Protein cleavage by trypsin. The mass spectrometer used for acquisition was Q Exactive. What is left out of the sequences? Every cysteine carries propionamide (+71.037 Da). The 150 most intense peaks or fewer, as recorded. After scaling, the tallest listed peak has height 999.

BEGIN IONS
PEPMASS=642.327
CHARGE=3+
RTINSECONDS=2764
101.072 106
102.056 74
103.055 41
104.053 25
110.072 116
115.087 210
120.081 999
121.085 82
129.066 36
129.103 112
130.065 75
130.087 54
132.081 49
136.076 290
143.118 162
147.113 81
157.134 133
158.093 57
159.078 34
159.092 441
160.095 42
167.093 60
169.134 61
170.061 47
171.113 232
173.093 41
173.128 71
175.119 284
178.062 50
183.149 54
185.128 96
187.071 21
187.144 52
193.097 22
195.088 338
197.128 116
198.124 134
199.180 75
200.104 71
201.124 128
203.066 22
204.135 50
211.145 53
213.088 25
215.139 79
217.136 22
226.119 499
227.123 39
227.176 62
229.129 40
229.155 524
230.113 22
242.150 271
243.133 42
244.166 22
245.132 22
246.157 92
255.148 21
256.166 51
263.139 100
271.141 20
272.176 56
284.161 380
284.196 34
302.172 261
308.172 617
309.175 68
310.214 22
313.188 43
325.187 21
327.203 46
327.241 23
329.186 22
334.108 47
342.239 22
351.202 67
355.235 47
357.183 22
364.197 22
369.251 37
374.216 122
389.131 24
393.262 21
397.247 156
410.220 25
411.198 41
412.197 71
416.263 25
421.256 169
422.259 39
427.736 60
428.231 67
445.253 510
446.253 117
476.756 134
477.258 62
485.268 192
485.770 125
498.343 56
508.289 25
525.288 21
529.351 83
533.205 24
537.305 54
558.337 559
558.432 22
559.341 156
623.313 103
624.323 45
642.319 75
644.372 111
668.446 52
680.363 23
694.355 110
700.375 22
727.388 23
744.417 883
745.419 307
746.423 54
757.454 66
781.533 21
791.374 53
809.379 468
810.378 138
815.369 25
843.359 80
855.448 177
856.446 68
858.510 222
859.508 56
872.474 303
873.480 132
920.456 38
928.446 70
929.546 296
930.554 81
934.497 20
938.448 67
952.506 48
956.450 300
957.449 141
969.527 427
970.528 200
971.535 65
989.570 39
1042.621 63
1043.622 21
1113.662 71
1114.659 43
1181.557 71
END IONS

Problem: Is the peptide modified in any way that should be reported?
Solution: No, none.

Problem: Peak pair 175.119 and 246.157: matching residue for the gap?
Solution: The spacing comes out at 71.038. That corresponds to alanine (A), residue mass 71.037.

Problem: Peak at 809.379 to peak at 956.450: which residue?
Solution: The distance between the peaks is 147.071, which fits the residue mass of phenylalanine (F), 147.068.

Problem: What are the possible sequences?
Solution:
1. GHLISDADFPQWLAQAR, probability 99%

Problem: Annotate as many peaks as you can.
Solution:
mz,ion
175.119,y1
246.157,y2
374.216,y3
445.253,y4
558.337,y5
744.417,y6
872.474,y7
969.527,y8
485.268,y8²⁺
195.088,b2
308.172,b3
421.256,b4
508.289,b5
623.313,b6
694.355,b7
809.379,b8
956.450,b9
1181.557,b11
158.093,y1-NH3
229.129,y2-NH3
727.388,y6-NH3
364.197,y6-NH3²⁺
855.448,y7-NH3
952.506,y8-NH3
476.756,y8-NH3²⁺
791.374,b8-H2O
167.093,a2
393.262,a4
157.134,int. LA-CO
159.078,int. DA-CO
173.128,int. IS-CO
185.128,int. LA
187.071,int. DA
198.124,int. PQ-CO
199.180,int. LI-CO
200.104,int. AQ
201.124,int. IS
203.066,int. SD
226.119,int. PQ
227.176,int. LI
271.141,int. AQA
313.188,int. LAQ
389.131,int. SDAD
412.197,int. PQW
428.231,int. QWL
101.072,imm(Q)
110.072,imm(H)
120.081,imm(F)
159.092,imm(W)
121.085,imm(F) isotope
160.095,imm(W) isotope
227.123,int. PQ isotope
309.175,b3 isotope
422.259,b4 isotope
446.253,y4 isotope
477.258,y8-NH3²⁺ isotope
485.770,y8²⁺ isotope
559.341,y5 isotope
745.419,y6 isotope
746.423,y6 2nd isotope
810.378,b8 isotope
856.446,y7-NH3 isotope
873.480,y7 isotope
957.449,b9 isotope
970.528,y8 isotope
971.535,y8 2nd isotope

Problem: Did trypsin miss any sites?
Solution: There are none.

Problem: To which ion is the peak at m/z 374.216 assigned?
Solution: m/z 374.216 is y3: the last 3 residues (QAR), charge 1+.

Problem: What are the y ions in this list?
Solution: y1, y2, y3, y4, y5, y6, y7 and y8.